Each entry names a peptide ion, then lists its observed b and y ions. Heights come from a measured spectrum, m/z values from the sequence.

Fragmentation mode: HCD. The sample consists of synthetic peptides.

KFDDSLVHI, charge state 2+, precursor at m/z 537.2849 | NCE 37
132.102	2	y1
269.161	100	y2
276.171	4	b2
368.229	11	y3
391.198	6	b3
471.738	1	b8 2+
481.313	1	y4
506.225	6	b4
568.345	4	y5
593.257	4	b5
683.372	3	y6
706.341	12	b6
798.399	7	y7
805.409	14	b7
942.468	1	b8
945.468	7	y8

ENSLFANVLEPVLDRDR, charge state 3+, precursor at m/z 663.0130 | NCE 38
175.119	67	y1
223.627	10	y3 2+
244.093	32	b2
281.141	1	y4 2+
290.146	11	y2
331.125	26	b3
337.683	2	y5 2+
435.743	100	y7 2+
444.209	2	b4
446.247	25	y3
500.265	17	y8 2+
556.807	34	y9 2+
561.274	4	y4
606.341	20	y10 2+
663.362	42	y11 2+
674.358	5	y5
698.881	80	y12 2+
772.415	87	y13 2+
773.426	30	y6
828.957	15	y14 2+
870.479	27	y7
872.473	21	y15 2+
929.495	2	y16 2+
999.522	6	y8
1112.606	7	y9
1211.674	1	y10
1325.717	1	y11

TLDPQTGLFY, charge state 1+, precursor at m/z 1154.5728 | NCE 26
215.139	1	b2
329.150	4	y2
330.166	3	b3
427.219	2	b4
555.277	16	b5
600.303	9	y5
656.325	28	b6
713.346	24	b7
728.361	3	y6
825.414	100	y7
826.430	99	b8
940.441	15	y8
973.499	67	b9
1053.525	1	y9

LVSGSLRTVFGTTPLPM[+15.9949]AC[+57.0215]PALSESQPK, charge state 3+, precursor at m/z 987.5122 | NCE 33
147.113	13	y1
213.160	12	b2
244.166	52	y2
300.192	6	b3
444.245	6	b5
459.256	14	y4
478.756	6	y9 2+
588.299	8	y5
675.331	24	y6
716.334	82	y13 2+
788.415	18	y7
913.547	9	b9
956.505	100	y9
1060.615	11	b10
1116.535	29	y10
1187.573	32	y11
1202.604	14	y22 2+
1319.732	52	b13
1431.661	37	y13
1529.869	43	b15

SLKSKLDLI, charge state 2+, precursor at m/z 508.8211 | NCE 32
132.102	42	y1
201.123	55	b2
245.186	26	y2
329.218	27	b3
360.213	2	y3
386.732	45	b7 2+
408.763	47	y7 2+
416.250	10	b4
443.274	32	b8 2+
465.305	11	y8 2+
473.297	3	y4
544.345	10	b5
601.392	11	y5
657.429	30	b6
688.424	65	y6
772.456	43	b7
816.519	100	y7
885.540	25	b8
929.603	2	y8

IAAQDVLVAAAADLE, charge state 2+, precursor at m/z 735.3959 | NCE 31
148.060	69	y1
185.128	22	b2
256.166	7	b3
261.145	100	y2
376.171	19	y3
384.224	16	b4
447.209	17	y4
499.251	41	b5
518.246	27	y5
589.283	18	y6
598.320	78	b6
660.320	25	y7
711.404	53	b7
759.388	7	y8
810.472	57	b8
881.509	57	b9
952.546	46	b10
1023.583	18	b11
1094.620	6	b12
1209.647	6	b13

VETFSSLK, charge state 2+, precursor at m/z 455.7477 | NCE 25
147.113	4	y1
229.118	46	b2
260.197	3	y2
291.168	1	y5 2+
330.166	4	b3
341.692	2	y6 2+
347.229	3	y3
434.261	9	y4
581.329	12	y5
682.377	100	y6
811.420	27	y7